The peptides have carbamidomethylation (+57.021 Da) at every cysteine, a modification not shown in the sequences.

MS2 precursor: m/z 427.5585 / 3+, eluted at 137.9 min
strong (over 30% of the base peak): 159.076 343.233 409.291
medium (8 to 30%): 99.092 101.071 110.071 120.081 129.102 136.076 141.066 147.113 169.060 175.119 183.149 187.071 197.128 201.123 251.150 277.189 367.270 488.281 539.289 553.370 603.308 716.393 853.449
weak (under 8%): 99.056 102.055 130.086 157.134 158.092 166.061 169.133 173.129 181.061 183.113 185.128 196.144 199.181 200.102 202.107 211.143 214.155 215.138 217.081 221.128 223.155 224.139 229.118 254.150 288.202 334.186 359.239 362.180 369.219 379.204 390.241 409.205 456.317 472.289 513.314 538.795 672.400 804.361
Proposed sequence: DAQLHLDEAIR
Confidence: possible, 50%
Competing matches: DAQLHLDEALR [possible, 50%]
Precursor neutral mass: 1279.654 Da
Fragment matches under the best match:
- 159.08: a(2)+
- 110.07: imm H
- 716.39: y(6)+
- 603.31: y(5)+
- 187.07: b(2)+
- 175.12: y(1)+
- 539.29: y(9)-NH3++
- 488.28: y(4)+
- 853.45: y(7)+
- 101.07: imm Q
- 169.06: b(2)-H2O+
- 359.24: y(3)+
- 102.06: imm E
- 288.20: y(2)+
- 538.80: y(9)-H2O++
- 158.09: y(1)-NH3+

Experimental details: Sample source (organism): Danio rerio. Proteomics of whole brain homogenates from zebrafish larvae carrying the gabra1 sa43718 nonsense allele compared with wildtype siblings. Pools of nine brains per genotype with two biological replicates were analysed to find proteins with abnormal expression after loss of gabra1 function. Conditions of this sample: material: whole brain homogenate. Proteolytic enzyme: trypsin. Note that the instrument was Q Exactive.